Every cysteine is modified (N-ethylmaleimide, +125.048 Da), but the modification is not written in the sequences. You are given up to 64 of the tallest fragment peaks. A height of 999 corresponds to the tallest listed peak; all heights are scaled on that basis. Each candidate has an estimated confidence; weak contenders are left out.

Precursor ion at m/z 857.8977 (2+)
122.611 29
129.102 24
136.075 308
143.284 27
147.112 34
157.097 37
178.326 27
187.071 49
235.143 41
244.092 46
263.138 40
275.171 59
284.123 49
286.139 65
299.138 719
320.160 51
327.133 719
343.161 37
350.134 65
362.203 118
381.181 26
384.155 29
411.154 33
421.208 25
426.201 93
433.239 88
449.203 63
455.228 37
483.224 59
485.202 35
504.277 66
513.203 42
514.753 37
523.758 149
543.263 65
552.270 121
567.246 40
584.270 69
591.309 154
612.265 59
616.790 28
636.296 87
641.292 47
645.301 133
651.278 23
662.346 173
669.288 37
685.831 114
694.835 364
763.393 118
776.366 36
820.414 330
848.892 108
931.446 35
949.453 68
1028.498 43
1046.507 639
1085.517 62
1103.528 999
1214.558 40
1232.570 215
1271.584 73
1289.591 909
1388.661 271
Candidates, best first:
1. YYVGEGPEGTASAASGAK	0.99
Modified residues: none; Elemental formula: C74H111N19O28; Monoisotopic mass: 1713.7846 Da; Precursor error: -2.2 ppm; Bonds covered: 16 of 17; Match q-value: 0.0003; Species: Rhodotorula toruloides; Measured neutral mass: 1713.781 Da; Residues the ladder does not order: G16-A17
What each peak is:
y13 1103.528
y15 1289.591
a2 299.138
b2 327.133
y12 1046.507
y16²⁺ 694.835
y10 820.414
imm. Y 136.075
y16 1388.661
y14 1232.570
y8 662.346
y7 591.309
y12²⁺ 523.758
y15²⁺ 645.301
y13²⁺ 552.270
y9 763.393
y4 362.203
y16-H2O²⁺ 685.831
parent-H2O²⁺ 848.892
b3 426.201
y5 433.239
y15-H2O²⁺ 636.296
y15-H2O 1271.584
a5 584.270
y11 949.453
y6 504.277
internal VGE 286.139
y13-H2O²⁺ 543.263
internal YVGE 449.203
y13-H2O 1085.517
b4 483.224
b5 612.265
y3 275.171
internal YVG 320.160
internal EGP 284.123
internal GE 187.071
a6 641.292
internal GEG 244.092
y12-H2O 1028.498
internal YV-CO 235.143
y14-H2O 1214.558
internal YV 263.138
internal VGEG 343.161
a4 455.228
b6 669.288
y12-H2O²⁺ 514.753
internal VG 157.097
y17²⁺ 776.366
y11-H2O 931.446
y1 147.112
y14²⁺ 616.790
y1-H2O 129.102
b6-H2O 651.278

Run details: Organisms in this study: Yarrowia lipolytica and Rhodotorula toruloides. Conditions of this sample: strain: IFO0880; material: cells; method: label-free data-dependent acquisition, Orbitrap Fusion Lumos. Peptides were generated by digestion with trypsin. MS/MS fragmentation: HCD.